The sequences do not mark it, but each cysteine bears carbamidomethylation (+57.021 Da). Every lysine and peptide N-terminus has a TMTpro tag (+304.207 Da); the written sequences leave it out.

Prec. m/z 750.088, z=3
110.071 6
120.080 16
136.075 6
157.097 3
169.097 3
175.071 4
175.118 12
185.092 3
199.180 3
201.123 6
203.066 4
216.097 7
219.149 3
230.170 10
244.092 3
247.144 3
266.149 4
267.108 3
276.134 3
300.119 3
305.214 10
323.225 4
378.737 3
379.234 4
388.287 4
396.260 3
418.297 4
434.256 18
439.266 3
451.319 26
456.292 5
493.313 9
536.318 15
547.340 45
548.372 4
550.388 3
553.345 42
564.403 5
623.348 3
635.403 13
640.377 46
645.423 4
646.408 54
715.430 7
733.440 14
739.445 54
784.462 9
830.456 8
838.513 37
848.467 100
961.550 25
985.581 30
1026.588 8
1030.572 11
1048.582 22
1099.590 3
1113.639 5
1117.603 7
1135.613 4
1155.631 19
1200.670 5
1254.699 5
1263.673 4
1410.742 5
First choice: ELVSDLSSQFVVSPPALR, probability 70%; ELVSDISSQFVVSPPALR, probability 30%
Measured neutral mass: 2247.242 Da
Peak labels under the best match:
120.080 → Imm-F
157.097 → SP-CO internal
169.097 → PA internal
175.071 → SS internal
175.118 → y1
185.092 → SP internal
201.123 → LS internal
203.066 → SD internal
216.097 → SQ internal
219.149 → FV-CO internal
247.144 → FV internal
266.149 → PPA internal
276.134 → QF internal
305.214 → cleaved tag
379.234 → PPAL internal
434.256 → b1
439.266 → y4-NH3
456.292 → y4
536.318 → y5-NH3
547.340 → b2
553.345 → y5
623.348 → y6-NH3
640.377 → y6
646.408 → b3
715.430 → b4-H2O
733.440 → b4
739.445 → y7
830.456 → b5-H2O
838.513 → y8
848.467 → b5
961.550 → b6
985.581 → y9
1030.572 → b7-H2O
1048.582 → b7
1113.639 → y10
1117.603 → b8-H2O
1135.613 → b8
1200.670 → y11
1263.673 → b9
1410.742 → b10

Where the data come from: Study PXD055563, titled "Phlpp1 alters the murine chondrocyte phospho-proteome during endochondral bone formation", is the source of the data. Biological source: Mus musculus. Sample details: material: chondrocytes; extract: total protein (unenriched); fraction: 09. The enzyme used for digestion was trypsin. The mass spectrometer used for acquisition was Orbitrap Fusion Lumos.